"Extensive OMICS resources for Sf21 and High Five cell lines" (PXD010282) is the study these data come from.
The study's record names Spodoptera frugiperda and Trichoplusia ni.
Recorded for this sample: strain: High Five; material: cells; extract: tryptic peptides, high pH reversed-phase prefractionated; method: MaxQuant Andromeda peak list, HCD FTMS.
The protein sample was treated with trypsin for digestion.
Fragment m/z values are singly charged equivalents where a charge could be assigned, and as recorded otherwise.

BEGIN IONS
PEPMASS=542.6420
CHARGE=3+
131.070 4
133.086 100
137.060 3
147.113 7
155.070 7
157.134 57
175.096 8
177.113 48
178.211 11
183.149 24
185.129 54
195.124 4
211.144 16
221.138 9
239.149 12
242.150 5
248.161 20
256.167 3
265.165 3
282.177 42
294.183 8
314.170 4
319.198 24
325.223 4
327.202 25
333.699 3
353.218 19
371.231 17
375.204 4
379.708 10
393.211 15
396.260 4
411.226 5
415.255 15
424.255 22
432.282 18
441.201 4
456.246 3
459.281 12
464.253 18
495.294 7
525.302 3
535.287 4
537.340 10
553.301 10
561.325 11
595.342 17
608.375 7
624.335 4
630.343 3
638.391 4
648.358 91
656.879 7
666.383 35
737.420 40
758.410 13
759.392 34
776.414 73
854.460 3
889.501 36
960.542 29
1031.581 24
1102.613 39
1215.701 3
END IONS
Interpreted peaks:
147.113,y1+ +K
248.161,y2+ +T
319.198,y3+ +A
432.282,y4+ +L
561.325,y5+ +E
648.358,y6+ +S
776.414,y7+ +Q
889.501,y8+ +L
960.542,y9+ +A
1031.581,y10+ +A
1102.613,y11+ +A
1215.701,y12+ +L
656.879,y13++ +P
185.129,b2+ +AL
314.170,b3+ +E
411.226,b4+ +P
595.342,b6+ +LA
666.383,b7+ +A
737.420,b8+ +A
415.255,y4-NH3+
630.343,y6-H2O+
758.410,y7-H2O+
759.392,y7-NH3+
379.708,y7-H2O++
393.211,b4-H2O+
157.134,a2+
638.391,a7+
183.149,internal PL-CO
211.144,internal PL
242.150,internal LQ
256.167,internal LAA
327.202,internal LAAA
353.218,internal PLAA
424.255,internal PLAAA
537.340,internal PLAAAL
Proposed sequence: ALEPLAAALQSELATK
How sure: near certain
PTMs: none
Calculated mass: 1624.9036 Da
Mass error: +0.4 ppm
Share of listed intensity explained: 69%
Backbone bonds with an ion: 14 of 15
From protein: Enhancer of mRNA-decapping protein 4 isoform X1 (LOC113501101, A0A7E5WB31)
Species: Trichoplusia ni
Observed mass: 1624.904 Da
Residues whose order the peaks leave open: A1-L2